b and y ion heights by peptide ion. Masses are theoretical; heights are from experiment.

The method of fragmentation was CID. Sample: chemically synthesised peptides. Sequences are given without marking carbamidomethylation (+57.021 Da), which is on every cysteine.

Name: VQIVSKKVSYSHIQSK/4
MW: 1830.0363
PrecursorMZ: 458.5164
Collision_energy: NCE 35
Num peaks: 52
147.113 14 y(1)
228.134 50 b(2)
234.145 6 y(2)
238.147 3 y(4)^2+
261.841 3 b(7)^3+
288.152 5 y(7)^3+
306.677 11 y(5)^2+
317.163 4 y(8)^3+
323.875 6 b(9)^3+
328.211 6 b(6)^2+
341.218 15 b(3)
350.186 10 y(9)^3+
350.193 10 y(6)^2+
362.203 18 y(3)
378.229 9 b(10)^3+
392.258 11 b(7)^2+
392.884 15 y(10)^3+
407.240 12 b(11)^3+
431.725 39 y(7)^2+
440.287 100 b(4)
452.926 1 b(12)^3+
464.593 16 y(12)^3+
475.241 33 y(8)^2+
475.287 33 y(4)
485.308 5 b(9)^2+
490.621 6 b(13)^3+
497.616 94 y(13)^3+
524.775 44 y(9)^2+
527.319 18 b(5)
533.307 6 b(14)^3+
562.318 24 b(15)^3+
566.840 48 b(10)^2+
577.997 99 y(15)^3+
588.822 30 y(10)^2+
610.356 5 b(11)^2+
612.346 16 y(5)
652.870 7 y(11)^2+
655.414 6 b(6)
678.885 17 b(12)^2+
696.386 64 y(12)^2+
699.378 10 y(6)
735.427 2 b(13)^2+
745.920 19 y(13)^2+
783.509 2 b(7)
799.457 3 b(14)^2+
802.462 4 y(14)^2+
862.442 3 y(7)
866.491 1 y(15)^2+
949.474 3 y(8)
1048.542 2 y(9)
1132.672 1 b(10)
1176.637 1 y(10)

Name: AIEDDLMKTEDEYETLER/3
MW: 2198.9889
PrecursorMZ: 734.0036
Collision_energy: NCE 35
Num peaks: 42
304.162 4 y(2)
314.171 2 b(3)
324.172 1 y(5)^2+
405.703 3 y(6)^2+
417.246 7 y(3)
429.198 2 b(4)
470.225 2 y(7)^2+
509.250 1 b(9)^2+
518.293 20 y(4)
527.738 2 y(8)^2+
544.225 3 b(5)
573.771 3 b(10)^2+
592.259 2 y(9)^2+
631.284 6 b(11)^2+
642.783 5 y(10)^2+
647.336 23 y(5)
657.309 6 b(6)
695.806 13 b(12)^2+
706.831 10 y(11)^2+
772.351 14 y(12)^2+
777.337 11 b(13)^2+
788.349 8 b(7)
810.399 15 y(6)
828.893 6 y(13)^2+
841.859 12 b(14)^2+
886.406 9 y(14)^2+
892.383 6 b(15)^2+
916.444 4 b(8)
939.442 8 y(7)
943.920 27 y(15)^2+
948.925 3 b(16)^2+
1008.441 100 y(16)^2+
1013.446 6 b(17)^2+
1017.492 3 b(9)
1054.469 8 y(8)
1146.535 3 b(10)
1183.511 1 y(9)
1261.562 1 b(11)
1284.559 1 y(10)
1390.604 3 b(12)
1553.668 1 b(13)
1682.710 1 b(14)

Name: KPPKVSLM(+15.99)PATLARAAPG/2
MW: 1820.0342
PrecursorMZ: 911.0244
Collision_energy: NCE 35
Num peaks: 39
323.208 2 b(3)
414.240 1 y(9)^2+
451.303 2 b(4)
471.267 2 y(5)
533.310 1 b(10)^2+
536.284 1 y(11)^2+
542.305 2 y(6)
550.371 5 b(5)
592.826 2 y(12)^2+
636.342 1 y(13)^2+
637.403 2 b(6)
640.376 2 b(12)^2+
655.389 4 y(7)
750.487 7 b(7)
753.945 4 b(14)^2+
756.436 4 y(8)
789.463 4 b(15)^2+
798.451 16 y(16)^2+
824.982 43 b(16)^2+
827.473 3 y(9)
846.977 100 y(17)^2+
873.508 7 b(17)^2+
897.523 6 b(8)
924.526 32 y(10)
994.575 1 b(9)
1065.613 1 b(10)
1071.562 10 y(11)
1166.660 1 b(11)
1184.646 4 y(12)
1271.678 15 y(13)
1279.744 1 b(12)
1350.781 1 b(13)
1370.746 7 y(14)
1498.841 5 y(15)
1506.882 1 b(14)
1577.920 1 b(15)
1595.894 9 y(16)
1648.957 1 b(16)
1692.947 1 y(17)

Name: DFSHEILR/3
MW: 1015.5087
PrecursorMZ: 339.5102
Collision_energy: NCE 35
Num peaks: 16
144.605 1 y(2)^2+
175.119 3 y(1)
201.147 1 y(3)^2+
244.100 1 b(4)^2+
263.103 9 b(2)
288.203 7 y(2)
308.622 1 b(5)^2+
334.198 1 y(5)^2+
350.135 1 b(3)
377.714 100 y(6)^2+
401.287 2 y(3)
487.194 1 b(4)
530.330 2 y(4)
616.236 1 b(5)
667.389 1 y(5)
729.320 1 b(6)

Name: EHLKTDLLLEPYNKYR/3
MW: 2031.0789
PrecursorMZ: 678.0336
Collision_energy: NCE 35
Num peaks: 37
267.109 8 b(2)
305.171 1 b(5)^2+
338.182 6 y(2)
372.195 2 y(5)^2+
380.193 9 b(3)
419.227 2 b(7)^2+
420.722 84 y(6)^2+
466.277 12 y(3)
485.243 13 y(7)^2+
508.288 4 b(4)
532.311 10 b(9)^2+
541.785 10 y(8)^2+
580.320 16 y(4)
596.832 8 b(10)^2+
598.327 6 y(9)^2+
609.336 2 b(5)
645.359 12 b(11)^2+
654.869 24 y(10)^2+
712.383 9 y(11)^2+
724.362 3 b(6)
726.890 2 b(12)^2+
743.383 11 y(5)
762.906 39 y(12)^2+
826.954 55 y(13)^2+
837.446 30 b(7)
840.436 100 y(6)
847.959 4 b(14)^2+
883.496 80 y(14)^2+
929.491 6 b(15)^2+
950.531 8 b(8)
969.479 26 y(7)
1063.615 5 b(9)
1082.563 13 y(8)
1192.657 7 b(10)
1195.647 2 y(9)
1308.731 1 y(10)
1566.816 1 b(13)

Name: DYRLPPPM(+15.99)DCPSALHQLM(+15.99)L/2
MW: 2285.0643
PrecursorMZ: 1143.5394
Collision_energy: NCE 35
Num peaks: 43
392.221 1 y(3)
435.199 8 b(3)
513.276 1 y(9)^2+
520.280 5 y(4)
548.283 15 b(4)
551.255 1 b(9)^2+
593.291 2 y(10)^2+
631.271 1 b(10)^2+
645.336 3 b(5)
657.339 10 y(5)
723.313 1 b(12)^2+
724.323 1 y(12)^2+
742.388 4 b(6)
770.423 4 y(6)
815.374 5 b(14)^2+
821.375 1 y(14)^2+
839.441 3 b(7)
841.460 3 y(7)
869.902 5 y(15)^2+
883.903 8 b(15)^2+
926.444 3 y(16)^2+
928.492 3 y(8)
947.932 13 b(16)^2+
986.476 7 b(8)
1004.474 36 b(17)^2+
1004.494 36 y(17)^2+
1025.545 9 y(9)
1086.026 100 y(18)^2+
1101.503 32 b(9)
1185.575 23 y(10)
1261.534 6 b(10)
1300.602 1 y(11)
1358.587 2 b(11)
1445.619 2 b(12)
1447.638 1 y(12)
1516.656 7 b(13)
1544.691 4 y(13)
1629.740 12 b(14)
1641.743 3 y(14)
1738.796 16 y(15)
1766.799 6 b(15)
1851.880 2 y(16)
1894.857 1 b(16)

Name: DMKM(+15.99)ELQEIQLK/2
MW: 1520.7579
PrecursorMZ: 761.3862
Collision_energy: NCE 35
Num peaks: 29
247.075 1 b(2)
260.197 6 y(2)
375.170 5 b(3)
382.669 1 b(6)^2+
388.255 11 y(3)
436.266 1 y(7)^2+
446.699 1 b(7)^2+
500.787 2 y(8)^2+
501.340 19 y(4)
511.220 1 b(8)^2+
522.205 5 b(4)
567.762 1 b(9)^2+
574.305 1 y(9)^2+
630.382 19 y(5)
631.791 6 b(10)^2+
638.352 46 y(10)^2+
651.248 7 b(5)
688.333 3 b(11)^2+
703.873 100 y(11)^2+
764.332 1 b(6)
871.525 18 y(7)
892.390 5 b(7)
1000.567 24 y(8)
1021.433 9 b(8)
1134.517 14 b(9)
1147.603 39 y(9)
1262.576 8 b(10)
1275.698 2 y(10)
1375.660 7 b(11)

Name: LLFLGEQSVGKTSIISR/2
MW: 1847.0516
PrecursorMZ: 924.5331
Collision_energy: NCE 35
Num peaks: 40
262.151 2 y(2)
374.244 12 b(3)
375.235 9 y(3)
431.261 2 y(8)^2+
480.795 2 y(9)^2+
487.328 4 b(4)
488.319 5 y(4)
524.311 3 y(10)^2+
544.349 3 b(5)
575.351 23 y(5)
588.341 3 y(11)^2+
637.361 1 b(12)^2+
652.862 7 y(12)^2+
673.392 14 b(6)
676.399 48 y(6)
681.373 29 y(13)^2+
737.915 47 y(14)^2+
801.451 10 b(7)
804.494 18 y(7)
811.449 94 y(15)^2+
837.477 5 b(16)^2+
861.515 100 y(8)
867.991 13 y(16)^2+
888.483 11 b(8)
960.584 23 y(9)
987.551 6 b(9)
1044.572 4 b(10)
1047.616 48 y(10)
1172.667 5 b(11)
1175.674 36 y(11)
1273.715 8 b(12)
1304.717 11 y(12)
1360.747 3 b(13)
1361.738 42 y(13)
1473.831 7 b(14)
1474.822 11 y(14)
1586.915 6 b(15)
1621.891 5 y(15)
1673.947 4 b(16)
1734.975 1 y(16)